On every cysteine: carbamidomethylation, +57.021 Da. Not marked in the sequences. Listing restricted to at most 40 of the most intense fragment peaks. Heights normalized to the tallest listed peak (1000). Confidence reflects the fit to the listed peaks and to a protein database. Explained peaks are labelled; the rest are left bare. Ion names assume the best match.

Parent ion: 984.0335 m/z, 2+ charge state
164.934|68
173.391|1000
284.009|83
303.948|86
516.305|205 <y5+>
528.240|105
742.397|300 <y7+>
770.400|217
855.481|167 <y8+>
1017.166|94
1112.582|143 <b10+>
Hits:
#1 LAELDDLITQLPEPTVSL | 60%
#2 another sequence or form | 40%
Measured neutral mass: 1966.052 Da

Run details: The sample was sourced from Ferrimicrobium acidiphilum DSM 19497. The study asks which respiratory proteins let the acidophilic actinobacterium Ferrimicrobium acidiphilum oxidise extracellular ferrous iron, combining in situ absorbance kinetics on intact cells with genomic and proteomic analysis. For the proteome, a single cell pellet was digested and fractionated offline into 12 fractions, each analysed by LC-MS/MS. Recorded for this sample: run type: fraction series; strain: DSM 19497; material: cells; fraction: basic reverse phase fraction 11. Peptides were produced with trypsin as the protease. Setup: Orbitrap Fusion, HCD.